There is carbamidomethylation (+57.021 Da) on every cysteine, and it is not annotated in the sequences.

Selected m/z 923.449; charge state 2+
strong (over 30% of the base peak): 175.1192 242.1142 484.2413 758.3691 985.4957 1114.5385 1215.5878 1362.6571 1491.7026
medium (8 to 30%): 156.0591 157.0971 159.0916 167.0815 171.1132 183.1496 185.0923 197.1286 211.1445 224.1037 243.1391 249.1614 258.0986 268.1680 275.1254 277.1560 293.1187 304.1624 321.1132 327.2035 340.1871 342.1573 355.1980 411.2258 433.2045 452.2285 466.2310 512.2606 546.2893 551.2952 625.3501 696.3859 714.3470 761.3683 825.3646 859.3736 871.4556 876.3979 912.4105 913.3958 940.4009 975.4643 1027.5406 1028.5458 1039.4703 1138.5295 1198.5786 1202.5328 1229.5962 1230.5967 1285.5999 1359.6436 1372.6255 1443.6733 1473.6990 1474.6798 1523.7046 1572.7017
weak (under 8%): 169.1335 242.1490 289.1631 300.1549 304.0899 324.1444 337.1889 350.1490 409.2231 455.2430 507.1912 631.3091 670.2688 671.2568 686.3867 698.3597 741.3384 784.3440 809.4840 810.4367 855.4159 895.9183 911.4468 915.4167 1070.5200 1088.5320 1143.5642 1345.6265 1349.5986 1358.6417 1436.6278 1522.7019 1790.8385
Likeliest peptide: (+42.01)-AAGLEFTENLPDIEER
Probability: 75%
Matched peaks: y6 = 758.37, b3 = 242.11, y10 = 1215.59, y11 = 1362.66, b5 = 484.24, y1 = 175.12, y8 = 985.50, y9 = 1114.54, y12 = 1491.70, internal LP-CO = 183.15, b4 = 355.20, y4 = 546.29, b2-H2O = 167.08, a4 = 327.20, b2 = 185.09, y7 = 871.46, y2 = 304.16, internal LP = 211.14, a2 = 157.10, b3-H2O = 224.10, y3 = 433.20, internal GL = 171.11, b5-H2O = 466.23, y12-H2O = 1473.70, y12-NH3 = 1474.68, b7-H2O = 714.35, y11-NH3 = 1345.63, b10 = 1088.53, internal GLE = 300.15, b6 = 631.31, y6-NH3 = 741.34, b10-H2O = 1070.52, internal AGL = 242.15, b4-H2O = 337.19

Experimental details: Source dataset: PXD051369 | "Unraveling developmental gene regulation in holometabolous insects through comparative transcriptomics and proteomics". The origin of the sample is Bombyx mori. Conditions of this sample: material: whole animal; time: egg, freshly laid (white); stage: egg. Peptides were produced with trypsin as the protease. Setup: Orbitrap Exploris 480, HCD.